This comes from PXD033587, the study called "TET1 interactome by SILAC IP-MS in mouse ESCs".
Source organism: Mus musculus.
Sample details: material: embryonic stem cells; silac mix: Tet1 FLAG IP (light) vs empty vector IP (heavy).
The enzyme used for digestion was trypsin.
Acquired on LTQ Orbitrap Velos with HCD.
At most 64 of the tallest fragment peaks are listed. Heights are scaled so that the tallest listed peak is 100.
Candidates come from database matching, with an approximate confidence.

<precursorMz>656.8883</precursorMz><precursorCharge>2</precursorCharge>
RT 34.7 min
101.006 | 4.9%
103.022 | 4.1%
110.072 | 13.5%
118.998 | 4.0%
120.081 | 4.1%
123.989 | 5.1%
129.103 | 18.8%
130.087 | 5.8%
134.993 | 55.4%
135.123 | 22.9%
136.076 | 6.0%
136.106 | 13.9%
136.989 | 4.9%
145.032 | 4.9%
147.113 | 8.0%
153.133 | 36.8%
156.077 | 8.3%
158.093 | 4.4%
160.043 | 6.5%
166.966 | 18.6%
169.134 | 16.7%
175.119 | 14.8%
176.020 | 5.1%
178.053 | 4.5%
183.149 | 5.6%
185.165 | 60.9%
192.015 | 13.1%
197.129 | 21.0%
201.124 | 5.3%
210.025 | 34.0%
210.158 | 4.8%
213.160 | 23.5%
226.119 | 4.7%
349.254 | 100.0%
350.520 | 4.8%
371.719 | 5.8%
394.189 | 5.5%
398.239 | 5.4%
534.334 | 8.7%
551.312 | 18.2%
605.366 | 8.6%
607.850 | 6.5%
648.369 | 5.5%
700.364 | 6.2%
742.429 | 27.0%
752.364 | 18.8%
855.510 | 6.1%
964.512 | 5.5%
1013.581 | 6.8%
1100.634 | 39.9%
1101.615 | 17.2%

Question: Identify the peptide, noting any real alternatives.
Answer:
* VLSGTIHAGQPVK[Label:13C(6)]	confident, 99%

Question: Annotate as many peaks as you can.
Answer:
| m/z | ion |
|---|---|
| 349.254 | y3 |
| 185.165 | a2 |
| 153.133 | y1 |
| 742.429 | y7 |
| 213.160 | b2 |
| 135.123 | y1-H2O |
| 197.129 | int(PV) |
| 169.134 | int(PV-CO) |
| 136.106 | y1-NH3 |
| 110.072 | H immonium |
| 534.334 | y5 |
| 605.366 | y6 |
| 1013.581 | y10 |
| 855.510 | y8 |
| 371.719 | y7²⁺ |
| 964.512 | b10 |
| 648.369 | prec-NH3²⁺ |
| 201.124 | int(LS) |
| 226.119 | int(QP) |